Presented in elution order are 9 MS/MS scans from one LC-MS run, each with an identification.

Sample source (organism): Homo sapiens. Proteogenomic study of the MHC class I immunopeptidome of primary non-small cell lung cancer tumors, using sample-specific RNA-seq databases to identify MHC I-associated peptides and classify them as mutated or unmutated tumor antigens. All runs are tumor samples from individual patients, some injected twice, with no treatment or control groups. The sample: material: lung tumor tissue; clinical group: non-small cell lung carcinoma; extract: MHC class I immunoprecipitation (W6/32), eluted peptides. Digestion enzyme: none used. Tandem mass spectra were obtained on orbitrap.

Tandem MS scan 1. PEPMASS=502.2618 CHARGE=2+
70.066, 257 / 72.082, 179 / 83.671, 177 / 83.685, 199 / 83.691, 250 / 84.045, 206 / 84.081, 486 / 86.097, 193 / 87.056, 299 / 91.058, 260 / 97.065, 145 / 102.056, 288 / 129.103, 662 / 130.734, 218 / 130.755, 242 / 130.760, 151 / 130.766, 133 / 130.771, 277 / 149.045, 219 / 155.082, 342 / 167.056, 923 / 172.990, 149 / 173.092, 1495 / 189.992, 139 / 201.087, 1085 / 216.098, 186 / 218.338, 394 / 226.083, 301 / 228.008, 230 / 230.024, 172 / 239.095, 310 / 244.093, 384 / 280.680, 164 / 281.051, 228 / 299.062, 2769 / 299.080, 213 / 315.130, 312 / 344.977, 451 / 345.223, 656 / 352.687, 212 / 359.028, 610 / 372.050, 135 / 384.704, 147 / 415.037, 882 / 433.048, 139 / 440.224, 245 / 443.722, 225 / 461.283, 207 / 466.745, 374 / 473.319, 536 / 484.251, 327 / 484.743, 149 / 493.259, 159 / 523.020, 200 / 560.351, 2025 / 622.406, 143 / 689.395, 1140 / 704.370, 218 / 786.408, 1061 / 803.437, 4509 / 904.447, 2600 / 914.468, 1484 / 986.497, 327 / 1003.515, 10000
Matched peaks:
y3 +ARV	345.22
y4 +K	473.32
y5 +S	560.35
y5^2	280.68
y6 +E	689.40
y7 +N	803.44
y8^2 +E	466.75
b2 +AE	201.09
b3 +N	315.13
b8^2	443.72
y7-NH3	786.41
y8-H2O	914.47
a2	173.09
parent-H2O^2	493.26
parent	1003.52
immonium V	72.08
immonium E-H2O	84.05
immonium K-NH3	84.08
immonium N	87.06
immonium E	102.06
Call: AENESKARV
Confidence: 99%
Formula: C40H70N14O16; Monoisotopic mass: 1002.5094 Da; Intensity explained: 61%; Bonds covered: 7 of 8

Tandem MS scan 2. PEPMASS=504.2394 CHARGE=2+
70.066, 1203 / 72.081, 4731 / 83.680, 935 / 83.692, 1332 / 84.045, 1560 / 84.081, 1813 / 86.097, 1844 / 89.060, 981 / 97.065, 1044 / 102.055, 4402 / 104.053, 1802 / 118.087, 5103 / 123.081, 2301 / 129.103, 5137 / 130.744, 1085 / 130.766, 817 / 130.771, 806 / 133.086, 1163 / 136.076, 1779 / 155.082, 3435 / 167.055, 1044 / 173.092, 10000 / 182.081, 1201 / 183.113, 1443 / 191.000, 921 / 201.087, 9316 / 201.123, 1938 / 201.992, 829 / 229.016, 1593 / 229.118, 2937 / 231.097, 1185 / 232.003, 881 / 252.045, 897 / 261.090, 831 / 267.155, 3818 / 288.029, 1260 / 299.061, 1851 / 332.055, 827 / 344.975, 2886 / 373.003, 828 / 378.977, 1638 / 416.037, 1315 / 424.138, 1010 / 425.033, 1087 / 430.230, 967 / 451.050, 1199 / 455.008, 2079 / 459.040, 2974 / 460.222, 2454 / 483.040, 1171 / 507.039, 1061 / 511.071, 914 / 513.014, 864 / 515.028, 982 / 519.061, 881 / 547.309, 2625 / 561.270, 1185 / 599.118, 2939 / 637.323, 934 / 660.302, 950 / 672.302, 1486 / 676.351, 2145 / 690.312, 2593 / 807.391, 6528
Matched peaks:
y1 +V	118.09
y5	547.31
y6 +E	676.35
y7 +M	807.39
b2 +AE	201.09
b6	660.30
y2-H2O	229.12
a2	173.09
int(EKAT)	430.23
int(MEKA)	460.22
immonium V	72.08
immonium E-H2O	84.05
immonium K-NH3	84.08
immonium E	102.06
immonium M	104.05
Call: AEMEKATEV
Confidence: 99%
Formula: C41H70N10O17S; Monoisotopic mass: 1006.4641 Da; Intensity explained: 44%; Bonds covered: 5 of 8

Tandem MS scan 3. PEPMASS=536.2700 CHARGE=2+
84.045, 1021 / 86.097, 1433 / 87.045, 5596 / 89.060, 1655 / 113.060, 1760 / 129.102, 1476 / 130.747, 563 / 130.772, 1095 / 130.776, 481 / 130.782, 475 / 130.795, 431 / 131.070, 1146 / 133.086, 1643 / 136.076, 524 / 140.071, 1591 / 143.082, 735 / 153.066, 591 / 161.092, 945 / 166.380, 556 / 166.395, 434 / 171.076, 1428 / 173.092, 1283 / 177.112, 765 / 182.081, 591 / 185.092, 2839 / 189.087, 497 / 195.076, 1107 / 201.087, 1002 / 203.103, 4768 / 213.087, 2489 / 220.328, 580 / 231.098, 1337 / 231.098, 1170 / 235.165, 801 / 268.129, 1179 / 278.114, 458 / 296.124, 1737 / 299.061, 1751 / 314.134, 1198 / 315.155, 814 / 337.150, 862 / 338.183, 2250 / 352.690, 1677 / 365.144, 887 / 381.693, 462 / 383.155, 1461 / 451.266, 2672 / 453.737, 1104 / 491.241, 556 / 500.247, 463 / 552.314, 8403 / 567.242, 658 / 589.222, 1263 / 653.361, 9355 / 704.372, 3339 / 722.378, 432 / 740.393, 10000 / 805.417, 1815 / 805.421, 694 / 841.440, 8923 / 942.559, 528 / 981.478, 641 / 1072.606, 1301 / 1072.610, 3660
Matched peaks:
y1 +Y	182.08
y2 +R	338.18
y3 +L	451.27
y4 +T	552.31
y5 +T	653.36
y6 +S	740.39
y7 +T	841.44
b2 +ET	231.10
y6-H2O	722.38
b2-H2O	213.09
b3-H2O	314.13
a2	203.10
int(TS-CO)	161.09
int(TS-H2O)	171.08
int(TS)	189.09
immonium E-H2O	84.05
immonium L/I	86.10
immonium Y	136.08
Call: ETTSTTLRY
Confidence: 99%
Formula: C45H74N12O18; Monoisotopic mass: 1070.5244 Da; Intensity explained: 51%; Bonds covered: 7 of 8

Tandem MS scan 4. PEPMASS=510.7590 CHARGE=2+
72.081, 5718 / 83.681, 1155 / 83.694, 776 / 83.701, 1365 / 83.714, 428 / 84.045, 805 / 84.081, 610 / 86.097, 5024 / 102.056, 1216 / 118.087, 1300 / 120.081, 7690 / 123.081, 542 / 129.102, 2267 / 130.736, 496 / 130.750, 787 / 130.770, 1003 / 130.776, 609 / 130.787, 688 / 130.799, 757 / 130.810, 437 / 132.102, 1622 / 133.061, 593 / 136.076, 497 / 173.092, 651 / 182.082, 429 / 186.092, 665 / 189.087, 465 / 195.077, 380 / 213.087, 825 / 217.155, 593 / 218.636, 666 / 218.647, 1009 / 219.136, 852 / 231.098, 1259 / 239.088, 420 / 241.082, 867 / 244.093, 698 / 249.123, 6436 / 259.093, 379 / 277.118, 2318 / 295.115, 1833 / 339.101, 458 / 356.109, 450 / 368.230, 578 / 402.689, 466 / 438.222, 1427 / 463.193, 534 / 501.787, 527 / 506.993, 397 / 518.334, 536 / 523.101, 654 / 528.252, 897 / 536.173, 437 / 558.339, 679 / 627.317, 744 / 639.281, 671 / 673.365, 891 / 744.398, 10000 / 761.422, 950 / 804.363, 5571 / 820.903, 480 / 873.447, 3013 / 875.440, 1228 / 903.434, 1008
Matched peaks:
y1 +V	118.09
y2 +V	217.16
y5 +RAN	558.34
y6 +D	673.37
y7 +A	744.40
y8 +E	873.45
b2 +FE	277.12
b7	804.36
b7^2	402.69
b8 +V	903.43
a2	249.12
a8	875.44
immonium V	72.08
immonium E-H2O	84.05
immonium E	102.06
immonium F	120.08
Call: FEADRANVV
Confidence: 99%
Formula: C44H69N13O15; Monoisotopic mass: 1019.5036 Da; Intensity explained: 55%; Bonds covered: 6 of 8

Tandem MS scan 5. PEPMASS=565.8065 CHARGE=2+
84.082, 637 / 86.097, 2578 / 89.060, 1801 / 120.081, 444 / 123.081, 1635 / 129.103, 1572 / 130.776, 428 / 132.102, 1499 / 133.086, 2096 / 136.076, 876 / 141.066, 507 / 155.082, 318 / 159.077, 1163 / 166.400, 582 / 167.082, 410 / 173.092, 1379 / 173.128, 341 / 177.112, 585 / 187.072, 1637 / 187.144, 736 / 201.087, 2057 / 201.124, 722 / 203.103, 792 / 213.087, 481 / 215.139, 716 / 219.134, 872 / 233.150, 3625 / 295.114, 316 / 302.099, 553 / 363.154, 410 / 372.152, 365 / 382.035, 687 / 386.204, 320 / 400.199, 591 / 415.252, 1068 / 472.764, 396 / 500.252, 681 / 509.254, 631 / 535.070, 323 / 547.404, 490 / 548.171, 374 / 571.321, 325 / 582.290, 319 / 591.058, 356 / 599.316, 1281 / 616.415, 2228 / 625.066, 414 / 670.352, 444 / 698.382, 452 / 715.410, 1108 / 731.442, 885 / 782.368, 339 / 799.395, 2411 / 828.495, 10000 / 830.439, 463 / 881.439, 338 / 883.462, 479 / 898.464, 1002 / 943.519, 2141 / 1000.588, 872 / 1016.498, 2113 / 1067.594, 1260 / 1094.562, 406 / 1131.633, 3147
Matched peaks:
y1 +I	132.10
y2 +T	233.15
b2 +AE	201.09
b6	670.35
b7 +E	799.40
b7^2	400.20
b8 +V	898.46
y2-H2O	215.14
b7-NH3	782.37
b8-NH3	881.44
a2	173.09
int(NQE)	372.15
immonium K-NH3	84.08
immonium L/I	86.10
Call: AEVKNQEVTI
Confidence: 99%
Formula: C48H83N13O18; Monoisotopic mass: 1129.5979 Da; Intensity explained: 26%; Bonds covered: 5 of 9

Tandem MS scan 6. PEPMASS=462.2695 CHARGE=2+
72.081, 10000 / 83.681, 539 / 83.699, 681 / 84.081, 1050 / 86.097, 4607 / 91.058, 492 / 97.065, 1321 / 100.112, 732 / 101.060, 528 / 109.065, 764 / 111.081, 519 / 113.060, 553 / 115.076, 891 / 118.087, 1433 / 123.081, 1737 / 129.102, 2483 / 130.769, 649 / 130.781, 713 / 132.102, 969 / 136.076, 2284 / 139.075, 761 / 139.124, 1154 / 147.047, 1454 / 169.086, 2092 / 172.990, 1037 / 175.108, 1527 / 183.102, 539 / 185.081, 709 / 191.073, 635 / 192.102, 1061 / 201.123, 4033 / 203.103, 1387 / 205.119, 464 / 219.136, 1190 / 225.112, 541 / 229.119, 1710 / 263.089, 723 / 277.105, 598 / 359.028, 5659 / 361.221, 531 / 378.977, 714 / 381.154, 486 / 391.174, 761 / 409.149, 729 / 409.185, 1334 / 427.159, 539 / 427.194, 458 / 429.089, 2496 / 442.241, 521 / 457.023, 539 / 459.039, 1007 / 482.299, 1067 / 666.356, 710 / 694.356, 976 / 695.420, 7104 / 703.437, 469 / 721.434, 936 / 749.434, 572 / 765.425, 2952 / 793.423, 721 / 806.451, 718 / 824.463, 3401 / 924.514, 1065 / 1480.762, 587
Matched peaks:
y1 +V	118.09
y2 +G	175.11
y5 +PPI	482.30
y7 +GR	695.42
y8 +E	824.46
b2 +VE	229.12
b4 +GR	442.24
b7 +PPI	749.43
b8 +G	806.45
a2	201.12
a7	721.43
immonium V	72.08
immonium L/I	86.10
Call: VEGRPPIGV
Confidence: 99%
Formula: C41H70N12O12; Monoisotopic mass: 922.5236 Da; Intensity explained: 41%; Bonds covered: 5 of 8

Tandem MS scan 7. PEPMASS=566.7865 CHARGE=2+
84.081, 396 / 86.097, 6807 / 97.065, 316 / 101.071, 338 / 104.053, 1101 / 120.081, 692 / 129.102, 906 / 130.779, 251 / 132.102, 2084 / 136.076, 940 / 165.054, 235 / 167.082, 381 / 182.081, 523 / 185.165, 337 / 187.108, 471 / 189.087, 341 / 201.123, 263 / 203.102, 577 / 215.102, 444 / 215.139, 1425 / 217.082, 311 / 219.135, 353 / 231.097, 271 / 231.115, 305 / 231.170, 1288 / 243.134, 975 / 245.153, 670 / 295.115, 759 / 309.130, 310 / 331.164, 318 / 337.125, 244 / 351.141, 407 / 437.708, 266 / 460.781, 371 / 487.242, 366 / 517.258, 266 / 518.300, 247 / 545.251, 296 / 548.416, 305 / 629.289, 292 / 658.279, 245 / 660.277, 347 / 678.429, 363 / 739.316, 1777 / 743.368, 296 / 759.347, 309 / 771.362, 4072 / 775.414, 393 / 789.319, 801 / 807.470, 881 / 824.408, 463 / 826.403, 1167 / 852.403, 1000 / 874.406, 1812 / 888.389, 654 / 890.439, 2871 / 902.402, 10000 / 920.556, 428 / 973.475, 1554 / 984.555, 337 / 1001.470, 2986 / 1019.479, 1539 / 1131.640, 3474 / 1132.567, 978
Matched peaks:
y1 +I	132.10
y2 +V	231.17
y7	775.41
y8 +D	890.44
y9 +E	1019.48
b2 +IE	243.13
b5 +DDR	629.29
b7 +AA	771.36
b8 +M	902.40
b9 +V	1001.47
a2	215.14
a7	743.37
a8	874.41
a9	973.48
parent	1132.57
int(MV)	231.12
immonium L/I	86.10
immonium M	104.05
Call: IEDDRAAMVI
Confidence: 99%
Formula: C47H81N13O17S; Monoisotopic mass: 1131.5594 Da; Intensity explained: 62%; Bonds covered: 7 of 9

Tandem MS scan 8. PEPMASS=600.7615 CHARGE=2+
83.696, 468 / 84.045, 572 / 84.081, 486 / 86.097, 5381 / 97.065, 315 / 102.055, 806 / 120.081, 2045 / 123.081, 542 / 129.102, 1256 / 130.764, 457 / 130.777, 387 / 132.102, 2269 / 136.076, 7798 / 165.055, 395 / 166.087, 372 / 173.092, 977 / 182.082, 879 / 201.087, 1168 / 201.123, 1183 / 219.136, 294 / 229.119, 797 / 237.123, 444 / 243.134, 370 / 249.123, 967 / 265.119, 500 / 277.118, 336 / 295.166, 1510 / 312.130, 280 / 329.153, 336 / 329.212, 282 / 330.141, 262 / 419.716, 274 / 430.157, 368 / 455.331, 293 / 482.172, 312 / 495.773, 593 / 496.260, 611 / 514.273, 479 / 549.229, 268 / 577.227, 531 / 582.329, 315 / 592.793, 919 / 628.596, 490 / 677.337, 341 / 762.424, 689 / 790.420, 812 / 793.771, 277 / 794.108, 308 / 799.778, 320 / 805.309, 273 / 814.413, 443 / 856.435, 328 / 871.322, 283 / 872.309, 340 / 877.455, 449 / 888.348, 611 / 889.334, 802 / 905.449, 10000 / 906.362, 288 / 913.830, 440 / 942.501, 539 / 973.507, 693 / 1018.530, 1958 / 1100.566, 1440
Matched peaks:
y1 +I	132.10
y2 +Y	295.17
b2 +AE	201.09
b4 +DN	430.16
b5 +F	577.23
b7 +NN	805.31
b8 +T	906.36
b8-H2O	888.35
b8-NH3	889.33
a2	173.09
a5	549.23
int(NNT-H2O)	312.13
int(NNT)	330.14
immonium E-H2O	84.05
immonium L/I	86.10
immonium E	102.06
immonium F	120.08
immonium Y	136.08
Call: AEDNFNNTYI
Confidence: 99%
Formula: C52H73N13O20; Monoisotopic mass: 1199.5095 Da; Intensity explained: 43%; Bonds covered: 6 of 9

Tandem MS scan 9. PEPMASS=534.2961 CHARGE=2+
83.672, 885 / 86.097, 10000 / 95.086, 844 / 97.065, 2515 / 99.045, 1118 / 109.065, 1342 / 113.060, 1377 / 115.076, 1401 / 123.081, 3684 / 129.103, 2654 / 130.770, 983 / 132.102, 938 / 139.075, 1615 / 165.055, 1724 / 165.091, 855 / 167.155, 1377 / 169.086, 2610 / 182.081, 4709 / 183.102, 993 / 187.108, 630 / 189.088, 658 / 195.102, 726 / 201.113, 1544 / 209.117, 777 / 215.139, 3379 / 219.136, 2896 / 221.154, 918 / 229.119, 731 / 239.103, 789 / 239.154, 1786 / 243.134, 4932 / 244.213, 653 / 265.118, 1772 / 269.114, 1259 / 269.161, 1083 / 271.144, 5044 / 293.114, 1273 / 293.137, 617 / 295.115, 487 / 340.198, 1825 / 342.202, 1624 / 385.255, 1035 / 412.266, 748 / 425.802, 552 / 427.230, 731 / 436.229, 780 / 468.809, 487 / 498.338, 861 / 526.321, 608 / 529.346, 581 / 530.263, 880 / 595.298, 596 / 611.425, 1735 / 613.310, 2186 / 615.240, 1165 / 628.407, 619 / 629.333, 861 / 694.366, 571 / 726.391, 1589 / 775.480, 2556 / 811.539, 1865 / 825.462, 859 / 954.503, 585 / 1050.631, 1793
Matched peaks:
y1 +I	132.10
y3 +HA	340.20
y4 +S	427.23
y5 +W	613.31
y6 +I	726.39
y7 +V	825.46
y8 +E	954.50
b2 +IE	243.13
b3 +V	342.20
y5-H2O	595.30
a2	215.14
immonium L/I	86.10
Call: IEVIWSHAI
Confidence: 99%
Formula: C51H78N12O13; Monoisotopic mass: 1066.5811 Da; Intensity explained: 29%; Bonds covered: 7 of 8